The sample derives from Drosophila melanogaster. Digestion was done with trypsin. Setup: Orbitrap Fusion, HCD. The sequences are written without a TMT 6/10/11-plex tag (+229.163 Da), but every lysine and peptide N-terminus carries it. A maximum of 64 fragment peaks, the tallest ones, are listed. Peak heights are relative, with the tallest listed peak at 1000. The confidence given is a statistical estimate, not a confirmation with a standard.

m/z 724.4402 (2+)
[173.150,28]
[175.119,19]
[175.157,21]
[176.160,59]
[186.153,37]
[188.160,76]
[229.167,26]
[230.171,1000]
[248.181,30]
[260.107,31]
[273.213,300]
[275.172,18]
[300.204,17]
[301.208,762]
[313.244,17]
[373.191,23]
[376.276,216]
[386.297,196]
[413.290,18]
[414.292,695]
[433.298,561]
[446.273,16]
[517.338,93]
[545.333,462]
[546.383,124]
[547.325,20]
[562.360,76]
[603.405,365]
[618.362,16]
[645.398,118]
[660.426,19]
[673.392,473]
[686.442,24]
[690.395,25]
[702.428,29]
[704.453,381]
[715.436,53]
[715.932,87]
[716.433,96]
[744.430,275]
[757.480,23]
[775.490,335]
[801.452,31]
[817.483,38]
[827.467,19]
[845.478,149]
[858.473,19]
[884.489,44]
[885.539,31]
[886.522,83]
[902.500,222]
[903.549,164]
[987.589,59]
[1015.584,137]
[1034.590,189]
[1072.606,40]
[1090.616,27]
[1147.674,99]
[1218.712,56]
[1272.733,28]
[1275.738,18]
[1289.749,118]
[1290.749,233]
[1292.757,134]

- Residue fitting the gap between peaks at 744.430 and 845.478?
  The spacing of 101.048 matches threonine (T), whose residue mass is 101.048.

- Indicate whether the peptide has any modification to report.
  No, nothing to report.

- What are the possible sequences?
    ALMQATGIGK, 99%

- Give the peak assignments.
  - 230.171: intact tag
- 260.107: int MQ
- 273.213: a1
- 301.208: b1
- 373.191: int LMQ
- 376.276: y1
- 386.297: a2
- 414.292: b2
- 433.298: y2
- 517.338: a3
- 545.333: b3
- 546.383: y3
- 603.405: y4
- 645.398: a4
- 673.392: b4
- 686.442: y5-18
- 704.453: y5
- 715.436: prec-18(2+)
- 715.932: prec-17(2+)
- 716.433: a5
- 744.430: b5
- 757.480: y6-18
- 775.490: y6
- 817.483: a6
- 827.467: b6-18
- 845.478: b6
- 884.489: b7-18
- 885.539: y7-18
- 886.522: y7-17
- 902.500: b7
- 903.549: y7
- 987.589: a8
- 1015.584: b8
- 1034.590: y8
- 1072.606: b9
- 1147.674: y9

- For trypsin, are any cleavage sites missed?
  There are none.